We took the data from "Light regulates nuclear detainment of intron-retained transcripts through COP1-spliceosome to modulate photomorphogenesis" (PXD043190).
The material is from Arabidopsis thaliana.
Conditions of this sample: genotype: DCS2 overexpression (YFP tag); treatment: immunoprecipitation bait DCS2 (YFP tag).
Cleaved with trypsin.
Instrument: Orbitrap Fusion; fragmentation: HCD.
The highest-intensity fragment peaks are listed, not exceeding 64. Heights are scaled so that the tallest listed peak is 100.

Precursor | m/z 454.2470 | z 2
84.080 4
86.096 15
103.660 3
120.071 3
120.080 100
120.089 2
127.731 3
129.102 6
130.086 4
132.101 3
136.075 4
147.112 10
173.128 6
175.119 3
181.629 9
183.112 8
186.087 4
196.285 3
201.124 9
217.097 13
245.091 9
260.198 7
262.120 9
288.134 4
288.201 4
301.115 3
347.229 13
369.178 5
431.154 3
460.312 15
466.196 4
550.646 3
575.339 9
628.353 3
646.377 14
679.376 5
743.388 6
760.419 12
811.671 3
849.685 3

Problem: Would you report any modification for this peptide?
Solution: No modifications to list.

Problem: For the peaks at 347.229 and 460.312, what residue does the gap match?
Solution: Peak-to-peak difference 113.083; matches leucine or isoleucine (L/I), residue mass 113.084.

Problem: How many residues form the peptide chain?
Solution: 8 residues long.

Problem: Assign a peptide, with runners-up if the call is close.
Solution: FNADISLK (0.99)

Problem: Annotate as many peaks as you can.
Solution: 84.080 is immonium K-NH3, 86.096 is immonium L/I, 120.080 is immonium F, 129.102 is y1-H2O, 130.086 is y1-NH3, 147.112 is y1, 173.128 is IS-CO internal, 183.112 is IS-H2O internal, 186.087 is NA internal, 201.124 is IS internal, 245.091 is b2-NH3, 260.198 is y2, 262.120 is b2, 301.115 is NAD internal, 347.229 is y3, 431.154 is b4-NH3, 460.312 is y4, 575.339 is y5, 646.377 is y6, 743.388 is y7-NH3, 760.419 is y7

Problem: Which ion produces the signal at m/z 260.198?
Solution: The peak at m/z 260.198 belongs to y2, i.e. the last 2 residues (LK), charge 1+.

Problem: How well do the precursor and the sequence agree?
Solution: The mass error is -1.8 ppm, as the calculated m/z is 454.2478.

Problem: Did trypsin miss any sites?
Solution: None.

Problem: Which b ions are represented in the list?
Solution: b2.